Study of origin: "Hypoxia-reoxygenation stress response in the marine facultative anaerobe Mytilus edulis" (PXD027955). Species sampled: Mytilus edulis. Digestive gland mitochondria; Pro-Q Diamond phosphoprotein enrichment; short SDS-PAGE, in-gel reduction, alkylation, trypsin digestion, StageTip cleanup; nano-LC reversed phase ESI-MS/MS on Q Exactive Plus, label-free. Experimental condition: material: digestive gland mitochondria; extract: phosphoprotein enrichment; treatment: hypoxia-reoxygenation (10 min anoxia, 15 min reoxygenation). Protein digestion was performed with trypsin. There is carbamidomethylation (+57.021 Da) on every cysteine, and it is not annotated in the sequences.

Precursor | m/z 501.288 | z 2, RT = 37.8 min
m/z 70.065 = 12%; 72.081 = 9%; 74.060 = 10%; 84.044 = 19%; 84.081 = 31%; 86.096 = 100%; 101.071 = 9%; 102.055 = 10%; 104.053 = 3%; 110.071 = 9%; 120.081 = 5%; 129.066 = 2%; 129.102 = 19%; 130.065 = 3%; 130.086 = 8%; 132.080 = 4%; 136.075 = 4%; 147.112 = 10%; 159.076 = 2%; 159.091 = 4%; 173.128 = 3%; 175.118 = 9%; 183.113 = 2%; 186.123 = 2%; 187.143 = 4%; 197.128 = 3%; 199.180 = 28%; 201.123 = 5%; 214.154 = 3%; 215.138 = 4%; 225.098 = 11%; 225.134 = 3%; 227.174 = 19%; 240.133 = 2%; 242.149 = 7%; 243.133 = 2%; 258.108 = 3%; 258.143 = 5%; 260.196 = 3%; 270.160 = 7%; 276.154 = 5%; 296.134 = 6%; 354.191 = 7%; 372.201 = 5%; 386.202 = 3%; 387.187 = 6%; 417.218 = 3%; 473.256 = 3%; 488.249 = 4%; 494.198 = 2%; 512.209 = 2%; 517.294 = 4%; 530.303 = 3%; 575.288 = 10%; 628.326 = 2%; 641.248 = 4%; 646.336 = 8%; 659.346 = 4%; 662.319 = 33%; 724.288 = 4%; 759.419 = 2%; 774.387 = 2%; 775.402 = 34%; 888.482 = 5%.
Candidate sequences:
  ILISSAQGGR	99%
Mods: none; Backbone bonds with an ion: 6 of 9; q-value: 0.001; Precursor neutral mass: 1000.561 Da
Peak assignments:
* 84.044 = imm. Q-17
* 86.096 = imm. L/I
* 101.071 = imm. Q
* 159.076 = int SA
* 173.128 = int IS-28
* 175.118 = y1
* 183.113 = int IS-18
* 199.180 = a2
* 201.123 = int IS
* 227.174 = b2
* 417.218 = y4
* 575.288 = y6
* 662.319 = y7
* 775.402 = y8
* 888.482 = y9
Probably mixed in: SHASEETLELQEK (3+, m/z 500.91): y1 147.112, b2 225.098, y2 276.154, b3 296.134, b5 512.209, y4 517.294, b6 641.248, y5 646.336, y6 759.419